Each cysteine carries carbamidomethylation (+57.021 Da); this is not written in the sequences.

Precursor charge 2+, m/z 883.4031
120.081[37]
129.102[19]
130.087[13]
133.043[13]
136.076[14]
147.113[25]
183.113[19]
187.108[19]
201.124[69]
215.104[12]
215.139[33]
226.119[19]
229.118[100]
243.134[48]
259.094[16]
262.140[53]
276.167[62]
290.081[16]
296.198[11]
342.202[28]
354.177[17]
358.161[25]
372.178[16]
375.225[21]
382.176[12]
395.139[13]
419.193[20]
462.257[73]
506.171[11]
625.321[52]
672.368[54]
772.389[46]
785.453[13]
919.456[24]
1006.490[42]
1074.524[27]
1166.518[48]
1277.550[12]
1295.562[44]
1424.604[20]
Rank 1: LDLEECSFFYSLDK
Match confidence: 0.99
Could also be: none close
Mods: only the fixed ones
Explained intensity: 77%
Bonds covered: 12 of 13
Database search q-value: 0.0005
Neutral mass: 1764.792 Da
Order not fixed by the main ion series: L1-D2
Fragment annotation: 147.113 is y1 | 262.140 is y2 | 375.225 is y3 | 462.257 is y4 | 625.321 is y5 | 772.389 is y6 | 919.456 is y7 | 1006.490 is y8 | 1166.518 is y9 | 1295.562 is y10 | 1424.604 is y11 | 229.118 is b2 | 342.202 is b3 | 129.102 is y1-H2O | 130.087 is y1-NH3 | 1277.550 is y10-H2O | 201.124 is a2 | 215.139 is internal LE-CO | 243.134 is internal LE | 259.094 is internal EE | 290.081 is internal EC | 358.161 is internal DLE | 372.178 is internal LEE | 382.176 is internal SFF | 395.139 is internal CSF | 120.081 is immonium F | 133.043 is immonium C(cam) | 136.076 is immonium Y

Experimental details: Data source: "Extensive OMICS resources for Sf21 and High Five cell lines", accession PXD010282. Species in the dataset: Spodoptera frugiperda and Trichoplusia ni. Sample conditions: strain: Sf21; material: cells; extract: tryptic peptides, high pH reversed-phase prefractionated; method: MaxQuant Andromeda peak list, HCD FTMS. Proteins were subjected to digestion with trypsin. Charge deconvolution was applied to those fragments whose charge was readable.